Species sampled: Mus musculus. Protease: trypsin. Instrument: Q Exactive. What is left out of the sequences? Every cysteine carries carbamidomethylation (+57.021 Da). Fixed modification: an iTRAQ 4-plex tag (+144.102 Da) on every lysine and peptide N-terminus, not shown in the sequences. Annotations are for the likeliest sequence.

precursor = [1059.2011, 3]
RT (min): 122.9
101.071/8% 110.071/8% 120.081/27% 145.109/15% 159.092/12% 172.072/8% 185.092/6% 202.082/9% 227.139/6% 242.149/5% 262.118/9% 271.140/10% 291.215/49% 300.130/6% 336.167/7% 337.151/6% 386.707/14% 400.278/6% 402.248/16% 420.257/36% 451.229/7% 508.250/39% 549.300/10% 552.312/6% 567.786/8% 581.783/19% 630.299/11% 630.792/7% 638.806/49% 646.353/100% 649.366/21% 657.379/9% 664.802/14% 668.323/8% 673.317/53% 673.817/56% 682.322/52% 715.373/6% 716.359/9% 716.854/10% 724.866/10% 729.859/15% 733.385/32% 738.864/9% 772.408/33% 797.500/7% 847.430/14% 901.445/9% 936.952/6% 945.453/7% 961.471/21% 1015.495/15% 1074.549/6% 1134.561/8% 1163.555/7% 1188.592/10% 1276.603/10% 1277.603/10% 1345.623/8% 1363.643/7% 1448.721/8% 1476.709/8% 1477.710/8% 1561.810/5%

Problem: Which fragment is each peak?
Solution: 291.215 y1, 420.257 y2, 549.300 y3, 646.353 y4, 733.385 y5, 847.430 y6, 961.471 y7, 1074.549 y8, 1188.592 y9, 400.278 b2, 657.379 b4, 772.408 b5, 386.707 b5^2, 901.445 b6, 451.229 b6^2, 1015.495 b7, 508.250 b7^2, 581.783 b8^2, 1276.603 b9, 638.806 b9^2, 1363.643 b10, 682.322 b10^2, 1476.709 b11, 738.864 b11^2, 402.248 y2-18, 715.373 y5-18, 716.359 y5-17, 1345.623 b10-18, 673.317 b10-18^2, 1448.721 a11, 172.072 internal NG, 185.092 internal SP, 202.082 internal NS, 242.149 internal LQ, 262.118 internal NF, 271.140 internal NGV, 300.130 internal QNG, 101.071 immonium Q, 120.081 immonium F, 145.109 tag ion, 673.817 b10-18^2+i, 1277.603 b9+i, 1477.710 b11+i

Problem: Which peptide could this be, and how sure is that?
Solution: VRQEDENFNSLLQNGVNLNNSPEEK
Confidence: 0.99

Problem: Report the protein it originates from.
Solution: Erbin (Erbin, Q80TH2), residues 692 to 716.